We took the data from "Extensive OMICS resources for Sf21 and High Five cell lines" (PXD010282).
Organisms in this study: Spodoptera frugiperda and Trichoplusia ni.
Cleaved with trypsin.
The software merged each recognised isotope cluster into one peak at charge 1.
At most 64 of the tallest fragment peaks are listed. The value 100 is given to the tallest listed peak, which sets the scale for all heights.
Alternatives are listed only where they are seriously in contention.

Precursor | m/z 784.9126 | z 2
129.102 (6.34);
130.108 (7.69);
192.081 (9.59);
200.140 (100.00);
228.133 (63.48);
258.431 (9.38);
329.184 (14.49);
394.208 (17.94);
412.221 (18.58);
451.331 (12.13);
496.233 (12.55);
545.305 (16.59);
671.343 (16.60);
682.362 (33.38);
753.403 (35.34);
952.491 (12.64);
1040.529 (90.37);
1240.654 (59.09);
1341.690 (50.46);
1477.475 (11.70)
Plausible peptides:
#1 NLTTVTWAHAVNNK: 0.90
Modifications: none
Share of listed intensity explained: 86%
Protein's organism: Trichoplusia ni
Neutral mass: 1567.811 Da
Annotated peaks:
129.102 (6.34) = y1-H2O;
130.108 (7.69) = none;
192.081 (9.59) = none;
200.140 (100.00) = a2;
228.133 (63.48) = b2;
258.431 (9.38) = none;
329.184 (14.49) = b3;
394.208 (17.94) = none;
412.221 (18.58) = b4-H2O;
451.331 (12.13) = none;
496.233 (12.55) = internal-TWAH;
545.305 (16.59) = y5;
671.343 (16.60) = y12^2;
682.362 (33.38) = y6;
753.403 (35.34) = y7;
952.491 (12.64) = none;
1040.529 (90.37) = y9;
1240.654 (59.09) = y11;
1341.690 (50.46) = y12;
1477.475 (11.70) = none